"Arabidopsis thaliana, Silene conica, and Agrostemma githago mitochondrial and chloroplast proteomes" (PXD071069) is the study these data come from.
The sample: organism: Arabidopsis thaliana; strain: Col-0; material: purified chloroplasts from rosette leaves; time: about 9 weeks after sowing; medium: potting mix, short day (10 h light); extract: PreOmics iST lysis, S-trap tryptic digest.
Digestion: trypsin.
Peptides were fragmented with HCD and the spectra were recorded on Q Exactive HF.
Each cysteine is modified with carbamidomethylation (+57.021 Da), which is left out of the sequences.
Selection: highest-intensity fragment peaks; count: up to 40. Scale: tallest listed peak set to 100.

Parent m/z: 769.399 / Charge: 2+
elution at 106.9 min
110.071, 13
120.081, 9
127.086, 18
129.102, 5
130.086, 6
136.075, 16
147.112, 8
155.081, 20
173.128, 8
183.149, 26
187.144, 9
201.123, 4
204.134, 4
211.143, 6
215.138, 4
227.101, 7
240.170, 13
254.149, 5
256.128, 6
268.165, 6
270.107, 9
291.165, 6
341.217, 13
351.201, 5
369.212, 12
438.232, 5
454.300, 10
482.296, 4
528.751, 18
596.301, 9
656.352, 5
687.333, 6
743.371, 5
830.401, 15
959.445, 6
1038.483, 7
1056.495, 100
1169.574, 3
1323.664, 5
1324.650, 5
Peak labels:
y1 +K: 147.112
y2 +G: 204.134
y3 +S: 291.165
y4 +F: 438.232
y6 +GT: 596.301
y7 +F: 743.371
y8 +S: 830.401
y9 +E: 959.445
y10 +P: 1056.495
y10²⁺: 528.751
y11 +I: 1169.574
y13 +GP: 1323.664
b2 +LT: 215.138
b4 +GP: 369.212
b5 +I: 482.296
y1-H2O: 129.102
y1-NH3: 130.086
y10-H2O: 1038.483
b3-H2O: 254.149
b4-H2O: 351.201
a2: 187.144
a4: 341.217
a5: 454.300
int. GP-CO: 127.086
int. GP: 155.081
int. PI-CO: 183.149
int. PI: 211.143
int. PE: 227.101
int. TGP: 256.128
int. GPI: 268.165
immonium F: 120.081
Proposed peptide: LTGPIPESFGTFSGK
Confidence in the match: 0.99
PTMs: none | Theoretical neutral mass: 1536.7824 Da | Share of listed intensity explained: 82% | Backbone bonds with an ion: 11 of 14 | Measured neutral mass: 1536.783 Da